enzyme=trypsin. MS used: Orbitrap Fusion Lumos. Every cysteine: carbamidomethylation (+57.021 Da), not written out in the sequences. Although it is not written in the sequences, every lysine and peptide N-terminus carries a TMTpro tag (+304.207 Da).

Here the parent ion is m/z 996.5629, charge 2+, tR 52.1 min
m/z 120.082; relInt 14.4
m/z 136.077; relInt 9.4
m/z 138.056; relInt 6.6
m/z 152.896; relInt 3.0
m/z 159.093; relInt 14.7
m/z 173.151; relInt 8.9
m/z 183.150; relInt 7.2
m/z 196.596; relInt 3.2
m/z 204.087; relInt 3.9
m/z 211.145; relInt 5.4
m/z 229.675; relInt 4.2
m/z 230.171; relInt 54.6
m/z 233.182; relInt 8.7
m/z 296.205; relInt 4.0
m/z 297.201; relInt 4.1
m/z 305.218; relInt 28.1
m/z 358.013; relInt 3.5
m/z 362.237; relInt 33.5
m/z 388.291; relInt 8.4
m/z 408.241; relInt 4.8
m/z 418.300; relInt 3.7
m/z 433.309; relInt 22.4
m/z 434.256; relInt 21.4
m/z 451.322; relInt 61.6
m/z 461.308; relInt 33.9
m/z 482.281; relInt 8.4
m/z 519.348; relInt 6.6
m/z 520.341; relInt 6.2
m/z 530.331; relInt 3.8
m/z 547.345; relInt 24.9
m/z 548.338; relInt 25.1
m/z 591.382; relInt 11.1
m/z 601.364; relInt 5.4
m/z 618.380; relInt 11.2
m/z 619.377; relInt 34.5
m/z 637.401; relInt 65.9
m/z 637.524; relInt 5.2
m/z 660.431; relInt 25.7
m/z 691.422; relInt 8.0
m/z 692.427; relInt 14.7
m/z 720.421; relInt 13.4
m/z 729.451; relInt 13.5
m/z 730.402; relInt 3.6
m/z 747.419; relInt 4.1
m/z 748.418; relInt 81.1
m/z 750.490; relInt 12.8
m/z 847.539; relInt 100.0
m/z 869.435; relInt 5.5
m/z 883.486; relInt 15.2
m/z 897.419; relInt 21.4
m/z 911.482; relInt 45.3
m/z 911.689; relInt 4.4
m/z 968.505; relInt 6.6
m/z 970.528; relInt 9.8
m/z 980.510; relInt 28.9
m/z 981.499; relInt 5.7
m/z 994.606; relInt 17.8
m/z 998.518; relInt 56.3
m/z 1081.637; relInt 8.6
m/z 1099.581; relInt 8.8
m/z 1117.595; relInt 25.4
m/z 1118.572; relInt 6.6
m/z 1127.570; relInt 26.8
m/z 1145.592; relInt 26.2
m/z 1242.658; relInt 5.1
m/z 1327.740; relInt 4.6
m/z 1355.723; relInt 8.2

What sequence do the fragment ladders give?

The precursor at m/z 996.5629 with charge 2+ has a neutral mass of 1991.111 Da.

y series read C-terminus first; origin at water plus a proton (19.018):
y1 451.322: +432.304 = K(+304.21)
y2 637.401: +186.079 = W
y3 750.490: +113.089 = L/I
y4 847.539: +97.049 = P
y5 994.606: +147.067 = F
y6 1081.637: +87.031 = S
Gap between the last y ion and the whole peptide (MH+): 910.48 = a gap, left open

b series, read from the N-terminus, beginning at a proton (1.007):
b1 362.237: +361.230 = G with the terminal +304.21
b2 461.308: +99.071 = V
b3 548.338: +87.030 = S
b4 619.377: +71.039 = A
b5 748.418: +129.041 = E
b6 911.482: +163.064 = Y
b7 998.518: +87.036 = S
b8 1145.592: +147.074 = F
b10 1355.723: +210.131 = a gap that could be L/I + P
MH+ - H2O - last b ion: 618.38 = a gap that could be K(+304.21) + W

The assignment is GVSAEYSFPLWK, and calculation gives its mass as 1991.101 Da. The steps do not tell L from I, so the letters chosen there are not shown by the ladders.

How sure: 99%
Assignments: 451.322 is y1; 637.401 is y2; 750.490 is y3; 847.539 is y4; 994.606 is y5; 1081.637 is y6; 362.237 is b1; 461.308 is b2; 548.338 is b3; 619.377 is b4; 748.418 is b5; 911.482 is b6; 998.518 is b7; 1145.592 is b8; 1355.723 is b10; 530.331 is b3-H2O; 601.364 is b4-H2O; 730.402 is b5-H2O; 980.510 is b7-H2O; 1127.570 is b8-H2O; 433.309 is a2; 520.341 is a3; 591.382 is a4; 720.421 is a5; 883.486 is a6; 1117.595 is a8; 183.150 is internal PL-CO; 211.145 is internal PL; 120.082 is imm(F); 136.077 is imm(Y); 159.093 is imm(W); 305.218 is cleaved tag